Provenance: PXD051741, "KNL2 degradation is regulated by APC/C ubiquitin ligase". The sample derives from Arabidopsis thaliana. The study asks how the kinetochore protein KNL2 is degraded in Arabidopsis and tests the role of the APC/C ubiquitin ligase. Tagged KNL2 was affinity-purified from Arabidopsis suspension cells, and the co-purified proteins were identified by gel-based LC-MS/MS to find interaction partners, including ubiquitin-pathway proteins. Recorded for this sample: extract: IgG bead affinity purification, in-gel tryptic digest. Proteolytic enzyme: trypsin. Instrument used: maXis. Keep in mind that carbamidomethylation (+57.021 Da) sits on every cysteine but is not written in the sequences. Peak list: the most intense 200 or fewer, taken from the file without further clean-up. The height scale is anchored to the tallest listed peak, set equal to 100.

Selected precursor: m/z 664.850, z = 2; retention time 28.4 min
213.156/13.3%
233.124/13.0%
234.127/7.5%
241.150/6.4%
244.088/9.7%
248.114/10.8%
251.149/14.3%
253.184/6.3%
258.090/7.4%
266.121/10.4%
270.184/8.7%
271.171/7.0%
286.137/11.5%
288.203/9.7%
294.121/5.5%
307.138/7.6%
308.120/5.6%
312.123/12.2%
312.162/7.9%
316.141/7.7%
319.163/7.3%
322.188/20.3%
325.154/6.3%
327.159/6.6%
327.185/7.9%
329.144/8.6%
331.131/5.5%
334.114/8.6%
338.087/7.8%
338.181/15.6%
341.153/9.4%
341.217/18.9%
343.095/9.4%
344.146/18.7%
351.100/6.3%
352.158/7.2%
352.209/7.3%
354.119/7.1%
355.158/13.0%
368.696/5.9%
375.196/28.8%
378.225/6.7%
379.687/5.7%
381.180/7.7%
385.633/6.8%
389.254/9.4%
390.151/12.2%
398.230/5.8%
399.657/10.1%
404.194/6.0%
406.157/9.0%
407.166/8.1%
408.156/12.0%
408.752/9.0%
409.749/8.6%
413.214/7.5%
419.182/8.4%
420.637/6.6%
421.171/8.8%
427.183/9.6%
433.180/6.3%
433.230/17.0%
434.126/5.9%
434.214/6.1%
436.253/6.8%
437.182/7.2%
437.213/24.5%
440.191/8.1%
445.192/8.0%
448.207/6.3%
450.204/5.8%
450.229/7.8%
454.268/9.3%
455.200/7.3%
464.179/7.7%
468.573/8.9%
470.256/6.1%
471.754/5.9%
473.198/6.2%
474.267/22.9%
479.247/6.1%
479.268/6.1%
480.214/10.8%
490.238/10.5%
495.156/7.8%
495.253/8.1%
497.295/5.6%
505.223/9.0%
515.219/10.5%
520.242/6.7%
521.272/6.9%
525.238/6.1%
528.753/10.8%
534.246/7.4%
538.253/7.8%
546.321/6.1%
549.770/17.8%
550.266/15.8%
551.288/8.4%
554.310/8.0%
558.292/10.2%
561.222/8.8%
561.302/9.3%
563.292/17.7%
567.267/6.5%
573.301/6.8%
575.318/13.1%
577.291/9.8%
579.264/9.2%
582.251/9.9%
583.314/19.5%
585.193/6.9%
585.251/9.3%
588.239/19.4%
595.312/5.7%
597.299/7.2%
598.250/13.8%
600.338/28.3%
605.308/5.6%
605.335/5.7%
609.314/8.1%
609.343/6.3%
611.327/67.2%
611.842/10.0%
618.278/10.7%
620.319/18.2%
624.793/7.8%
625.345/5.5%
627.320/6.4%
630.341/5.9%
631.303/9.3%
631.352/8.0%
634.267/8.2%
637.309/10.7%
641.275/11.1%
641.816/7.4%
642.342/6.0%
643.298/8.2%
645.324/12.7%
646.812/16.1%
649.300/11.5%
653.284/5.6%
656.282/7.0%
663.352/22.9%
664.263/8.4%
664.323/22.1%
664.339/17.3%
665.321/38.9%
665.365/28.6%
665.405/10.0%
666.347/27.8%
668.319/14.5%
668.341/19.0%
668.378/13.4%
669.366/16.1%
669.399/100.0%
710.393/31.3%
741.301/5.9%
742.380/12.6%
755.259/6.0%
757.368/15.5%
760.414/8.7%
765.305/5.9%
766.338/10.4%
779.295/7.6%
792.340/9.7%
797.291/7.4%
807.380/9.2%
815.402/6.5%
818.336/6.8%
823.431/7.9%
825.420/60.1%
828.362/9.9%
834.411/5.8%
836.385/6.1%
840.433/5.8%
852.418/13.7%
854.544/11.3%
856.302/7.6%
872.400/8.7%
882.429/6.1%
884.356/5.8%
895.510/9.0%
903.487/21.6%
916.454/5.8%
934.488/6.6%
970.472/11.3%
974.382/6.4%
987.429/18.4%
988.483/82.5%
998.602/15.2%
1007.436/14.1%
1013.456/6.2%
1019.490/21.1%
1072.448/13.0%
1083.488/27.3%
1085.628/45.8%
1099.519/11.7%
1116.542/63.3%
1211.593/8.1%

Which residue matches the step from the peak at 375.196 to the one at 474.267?
The two peaks differ by 99.071; this matches valine (V), residue mass 99.068.

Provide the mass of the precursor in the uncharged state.
M = (m/z − 1.00728) × 2 = 1327.685 Da.

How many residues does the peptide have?
11 residues in total.

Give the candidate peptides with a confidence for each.
VLQYDVHVAER
Chance of being right: 0.99

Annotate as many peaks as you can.
b3	341.217
int. DVH	352.158
y3	375.196
y7^2+	413.214
int. HVAE	437.213
y4	474.267
int. LQYD	520.242
y9-18^2+	549.770
y5	611.327
y6	710.393
y7	825.420
y8-18	970.472
y8	988.483
y9-17	1099.519
y9	1116.542

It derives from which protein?
Beta-adaptin-like protein A (BETAA-AD, Q9LDK9), residues 549 to 559; it is shared, with other genes numbering 4.

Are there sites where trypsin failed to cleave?
No missed sites.

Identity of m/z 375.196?
m/z 375.196: y3, the last 3 residues (AER), charge 1+.